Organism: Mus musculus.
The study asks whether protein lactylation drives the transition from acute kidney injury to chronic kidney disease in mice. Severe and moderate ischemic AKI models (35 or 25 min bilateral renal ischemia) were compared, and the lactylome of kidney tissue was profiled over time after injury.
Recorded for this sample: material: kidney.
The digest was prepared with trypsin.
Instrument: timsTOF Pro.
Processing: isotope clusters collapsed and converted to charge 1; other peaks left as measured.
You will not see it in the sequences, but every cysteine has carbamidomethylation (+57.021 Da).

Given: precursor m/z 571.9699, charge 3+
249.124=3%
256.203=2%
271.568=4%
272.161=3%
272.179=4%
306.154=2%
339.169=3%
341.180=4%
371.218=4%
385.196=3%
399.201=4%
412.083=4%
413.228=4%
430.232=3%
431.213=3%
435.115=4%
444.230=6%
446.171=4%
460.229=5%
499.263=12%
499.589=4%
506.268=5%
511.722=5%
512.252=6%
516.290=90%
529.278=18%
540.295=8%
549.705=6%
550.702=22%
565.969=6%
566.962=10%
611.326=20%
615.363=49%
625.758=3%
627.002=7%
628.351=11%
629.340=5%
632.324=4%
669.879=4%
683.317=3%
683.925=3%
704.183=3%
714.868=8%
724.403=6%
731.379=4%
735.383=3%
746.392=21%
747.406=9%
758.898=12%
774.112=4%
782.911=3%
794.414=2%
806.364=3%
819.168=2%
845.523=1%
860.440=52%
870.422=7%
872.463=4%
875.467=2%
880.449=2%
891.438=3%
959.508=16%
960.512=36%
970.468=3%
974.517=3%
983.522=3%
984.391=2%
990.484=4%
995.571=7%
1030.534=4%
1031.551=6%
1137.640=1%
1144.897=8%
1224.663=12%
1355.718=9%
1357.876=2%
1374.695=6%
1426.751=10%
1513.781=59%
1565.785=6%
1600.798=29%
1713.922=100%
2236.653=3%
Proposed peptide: LSSAMSAAK(+72.02)AIADHIR
Assignment confidence: 0.90
Error: -0.0 ppm; Share of listed intensity explained: 22%; Bonds covered: 11 of 15; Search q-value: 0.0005; Neutral mass: 1712.888 Da
Peak labels: 540.295 is y4 | 611.326 is y5 | 724.403 is y6 | 995.571 is y8 | 1137.640 is y10 | 1224.663 is y11 | 1355.718 is y12 | 1426.751 is y13 | 1513.781 is y14 | 1600.798 is y15 | 460.229 is b9++ | 990.484 is b10 | 341.180 is b4-H2O | 565.969 is prec-H2O+++ | 430.232 is int(SAAK(+72.02))